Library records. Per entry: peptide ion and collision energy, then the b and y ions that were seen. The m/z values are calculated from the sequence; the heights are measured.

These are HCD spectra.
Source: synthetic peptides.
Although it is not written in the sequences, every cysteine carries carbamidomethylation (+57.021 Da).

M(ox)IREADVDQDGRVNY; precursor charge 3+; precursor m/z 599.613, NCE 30
182.081 | 190 y1; 296.124 | 60 y2; 309.157 | 20 b5²⁺; 366.671 | 280 b6²⁺; 395.193 | 20 y3
416.205 | 50 b7²⁺; 426.204 | 30 y7²⁺; 473.719 | 180 b8²⁺; 483.717 | 10 y8²⁺; 546.270 | 30 b4
608.315 | 460 y5; 617.308 | 80 b5; 701.823 | 150 b12²⁺; 723.342 | 639 y6; 732.334 | 999 b6
751.357 | 70 b13²⁺; 808.378 | 260 b14²⁺; 831.403 | 310 b7; 851.401 | 270 y7; 946.430 | 230 b8
966.428 | 200 y8

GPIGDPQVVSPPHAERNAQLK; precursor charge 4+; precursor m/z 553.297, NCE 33
147.113 | 100 y1; 155.081 | 240 b2; 260.197 | 70 y2; 268.166 | 70 b3; 325.187 | 110 b4
420.898 | 120 y11³⁺; 440.214 | 300 b5; 449.909 | 30 y12³⁺; 465.262 | 20 y8²⁺; 533.791 | 160 y9²⁺
582.318 | 320 y10²⁺; 590.992 | 90 y16³⁺; 608.311 | 40 b18³⁺; 630.844 | 999 y11²⁺; 665.325 | 460 b7
674.360 | 679 y12²⁺; 723.894 | 400 y13²⁺; 729.437 | 20 y6; 741.373 | 30 b15²⁺; 764.394 | 250 b8
773.428 | 260 y14²⁺; 837.458 | 20 y15²⁺; 858.479 | 40 y7; 863.462 | 30 b9; 929.516 | 50 y8
1066.575 | 60 y9; 1163.628 | 120 y10; 1260.681 | 30 y11

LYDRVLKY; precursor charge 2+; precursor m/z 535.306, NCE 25
182.081 | 320 y1; 277.155 | 100 b2; 310.176 | 260 y2; 324.179 | 10 b5²⁺; 339.719 | 20 y5²⁺
380.721 | 20 b6²⁺; 392.182 | 40 b3; 397.232 | 10 y6²⁺; 423.260 | 40 y3; 444.769 | 320 b7²⁺
478.764 | 90 y7²⁺; 548.283 | 40 b4; 647.351 | 160 b5; 678.430 | 50 y5; 760.435 | 999 b6
793.457 | 240 y6; 888.530 | 280 b7; 956.520 | 130 y7

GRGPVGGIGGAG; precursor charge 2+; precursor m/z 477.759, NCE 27
147.076 | 699 y2; 204.098 | 260 y3; 214.130 | 50 b2; 261.119 | 599 y4; 271.151 | 20 b3
291.161 | 20 b7²⁺; 347.703 | 90 b8²⁺; 368.204 | 20 b4; 374.203 | 80 y5; 376.214 | 230 b9²⁺
404.725 | 779 b10²⁺; 440.243 | 589 b11²⁺; 467.272 | 450 b5; 488.246 | 200 y7; 524.294 | 160 b6
581.315 | 320 b7; 684.367 | 20 y9; 694.399 | 999 b8; 741.389 | 40 y10; 751.421 | 539 b9
808.442 | 999 b10; 879.480 | 10 b11

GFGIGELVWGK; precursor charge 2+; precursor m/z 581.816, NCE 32
147.113 | 80 y1; 204.134 | 350 y2; 205.097 | 519 b2; 262.119 | 809 b3; 375.203 | 40 b4
390.214 | 999 y3; 451.261 | 20 y8²⁺; 489.282 | 220 y4; 561.267 | 10 b6; 602.366 | 170 y5
731.409 | 90 y6; 788.430 | 929 y7; 901.514 | 80 y8; 958.536 | 370 y9

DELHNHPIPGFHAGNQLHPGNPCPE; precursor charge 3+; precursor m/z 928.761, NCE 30
148.060 | 20 y1; 245.077 | 70 b2; 245.113 | 999 y2; 405.144 | 90 y3; 478.733 | 40 b8²⁺
495.220 | 200 b4; 502.197 | 260 y4; 555.770 | 30 b10²⁺; 609.263 | 310 b5; 616.240 | 30 y5
629.304 | 40 b11²⁺; 697.834 | 190 b12²⁺; 733.352 | 90 b13²⁺; 746.322 | 410 b6; 761.863 | 40 b14²⁺
764.341 | 80 y14²⁺; 770.314 | 430 y7; 818.884 | 50 b15²⁺; 843.374 | 70 b7; 882.914 | 180 b16²⁺
907.373 | 40 y8; 914.913 | 220 y17²⁺; 939.456 | 200 b17²⁺; 956.458 | 400 b8; 1007.985 | 340 b18²⁺
1019.981 | 100 y19²⁺; 1085.022 | 40 b20²⁺; 1142.044 | 280 b21²⁺; 1145.532 | 40 y21²⁺; 1148.515 | 30 y10
1190.570 | 40 b22²⁺; 1257.601 | 120 b11; 1262.558 | 40 y11; 1270.604 | 60 y23²⁺; 1319.580 | 80 y12
1390.617 | 40 y13